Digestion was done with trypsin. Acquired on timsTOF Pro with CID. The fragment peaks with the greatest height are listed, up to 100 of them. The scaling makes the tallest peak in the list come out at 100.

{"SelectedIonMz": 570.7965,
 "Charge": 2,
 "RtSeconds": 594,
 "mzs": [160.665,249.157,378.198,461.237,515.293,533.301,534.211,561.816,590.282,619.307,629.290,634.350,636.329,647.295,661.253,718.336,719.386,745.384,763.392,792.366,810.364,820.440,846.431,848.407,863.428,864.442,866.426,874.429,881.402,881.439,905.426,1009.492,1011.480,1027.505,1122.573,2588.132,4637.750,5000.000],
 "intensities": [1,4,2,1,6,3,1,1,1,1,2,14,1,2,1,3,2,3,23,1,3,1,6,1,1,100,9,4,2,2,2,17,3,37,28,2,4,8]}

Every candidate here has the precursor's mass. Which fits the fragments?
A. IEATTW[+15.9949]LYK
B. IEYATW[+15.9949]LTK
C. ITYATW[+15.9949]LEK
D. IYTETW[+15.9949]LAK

Which one? D, IYTETW[+15.9949]LAK. Matched b and y ions by option: 2 for A, 1 for B, 3 for C and 7 for D.

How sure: 0.90
Peak identities: 249.16 = a2 | 378.20 = b3 | 515.29 = y4-H2O | 533.30 = y4 | 534.21 = TETW[+15.9949] internal | 590.28 = b5-H2O | 634.35 = y5 | 745.38 = y6-H2O | 763.39 = y6 | 792.37 = b6-H2O | 810.36 = b6 | 846.43 = y7-H2O | 864.44 = y7 | 905.43 = b7-H2O | 1009.49 = y8-H2O | 1027.51 = y8